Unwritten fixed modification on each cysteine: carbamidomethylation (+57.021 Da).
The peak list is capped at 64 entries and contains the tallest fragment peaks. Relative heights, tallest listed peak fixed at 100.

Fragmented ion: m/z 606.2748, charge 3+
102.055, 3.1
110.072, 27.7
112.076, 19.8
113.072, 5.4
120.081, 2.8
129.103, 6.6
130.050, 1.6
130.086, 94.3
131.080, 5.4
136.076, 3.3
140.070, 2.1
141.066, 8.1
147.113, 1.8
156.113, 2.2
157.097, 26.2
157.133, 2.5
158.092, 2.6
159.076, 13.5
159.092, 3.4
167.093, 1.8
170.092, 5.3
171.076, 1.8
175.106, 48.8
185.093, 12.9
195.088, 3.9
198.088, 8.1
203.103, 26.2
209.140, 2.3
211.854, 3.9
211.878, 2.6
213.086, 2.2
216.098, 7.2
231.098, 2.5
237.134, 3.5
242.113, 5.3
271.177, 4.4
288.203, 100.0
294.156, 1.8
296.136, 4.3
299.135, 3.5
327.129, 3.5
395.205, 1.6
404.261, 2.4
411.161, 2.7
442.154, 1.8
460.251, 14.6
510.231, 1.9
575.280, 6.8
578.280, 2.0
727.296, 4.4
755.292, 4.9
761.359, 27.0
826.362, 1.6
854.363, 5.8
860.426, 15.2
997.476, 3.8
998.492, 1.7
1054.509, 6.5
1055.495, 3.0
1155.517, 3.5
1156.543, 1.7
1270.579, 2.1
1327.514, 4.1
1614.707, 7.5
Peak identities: 288.203 = y2; 460.251 = y4; 575.280 = y5; 761.359 = y6; 860.426 = y7; 997.476 = y8; 1054.509 = y9; 578.280 = y10^2+; 1270.579 = y11; 1614.707 = y15; 203.103 = b2; 158.092 = y1-NH3; 271.177 = y2-NH3; 185.093 = b2-H2O; 242.113 = b3-H2O; 299.135 = b4-H2O; 175.106 = a2; 131.080 = internal-TG-CO; 141.066 = internal-TG-H2O; 159.076 = internal-TG; 167.093 = internal-GH-CO; 195.088 = internal-GH; 198.088 = internal-TGG-H2O; 209.140 = internal-HV-CO; 213.086 = internal-TE-H2O; 216.098 = internal-TGG; 231.098 = internal-TE; 237.134 = internal-HV; 294.156 = internal-GHV; 296.136 = internal-TGH; 395.205 = internal-TGHV; 411.161 = internal-DTGH; 102.055 = imm E; 110.072 = imm H; 159.092 = imm W
Possible sequences:
1. TTGGTEDTGHVWDGDLR | 99%
Modified residues: none
Intensity explained: 64%
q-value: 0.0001

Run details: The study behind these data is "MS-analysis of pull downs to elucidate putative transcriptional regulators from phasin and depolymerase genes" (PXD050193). Material from Cupriavidus necator H16 was analysed. Experimental condition: strain: Re2058/pCB113 (derived from H16); material: promoter pull-down eluate from crude protein extract; medium: mineral salts medium with canola oil and urea; treatment: promoter DNA pull-down. The protein sample was treated with trypsin for digestion. Data were collected on Q Exactive HF. The peak lists were processed by MaxQuant, which moves fragments of known charge to their 1+ m/z.